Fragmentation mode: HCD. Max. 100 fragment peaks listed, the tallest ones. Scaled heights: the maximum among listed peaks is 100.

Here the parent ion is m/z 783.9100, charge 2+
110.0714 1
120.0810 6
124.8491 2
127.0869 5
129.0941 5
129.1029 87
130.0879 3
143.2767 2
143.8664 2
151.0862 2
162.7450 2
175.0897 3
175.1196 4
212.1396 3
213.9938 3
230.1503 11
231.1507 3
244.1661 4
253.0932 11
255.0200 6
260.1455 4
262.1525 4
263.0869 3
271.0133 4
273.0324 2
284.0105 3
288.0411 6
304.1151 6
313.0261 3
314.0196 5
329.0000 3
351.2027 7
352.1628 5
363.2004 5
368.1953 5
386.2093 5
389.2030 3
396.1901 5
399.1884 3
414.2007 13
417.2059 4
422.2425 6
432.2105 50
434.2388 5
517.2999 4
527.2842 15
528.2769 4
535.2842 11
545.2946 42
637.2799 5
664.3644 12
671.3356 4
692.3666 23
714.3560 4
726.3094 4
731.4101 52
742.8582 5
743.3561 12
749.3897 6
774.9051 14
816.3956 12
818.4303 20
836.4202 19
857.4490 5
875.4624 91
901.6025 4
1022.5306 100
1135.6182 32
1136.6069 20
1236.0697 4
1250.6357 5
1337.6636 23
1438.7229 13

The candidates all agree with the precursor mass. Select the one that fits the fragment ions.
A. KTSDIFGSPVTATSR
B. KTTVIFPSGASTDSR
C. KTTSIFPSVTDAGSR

A - KTSDIFGSPVTATSR.

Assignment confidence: 99%
Annotation: {"1022.53": "y10", "875.46": "y9", "731.41": "y7", "432.21": "b4", "545.29": "b5", "1135.62": "y11", "692.37": "b6", "1337.66": "y13", "818.43": "y8", "836.42": "b8", "527.28": "b5-H2O", "774.91": "parent-H2O++", "414.20": "b4-H2O", "1438.72": "y14", "664.36": "a6", "535.28": "y5", "230.15": "b2", "749.39": "b7", "304.12": "internal TSD", "120.08": "imm. F", "363.20": "y3", "1250.64": "y12", "434.24": "y4", "857.45": "y9-H2O", "517.30": "a5", "417.21": "y4-NH3", "175.12": "y1", "262.15": "y2", "528.28": "b5-NH3", "212.14": "b2-H2O"}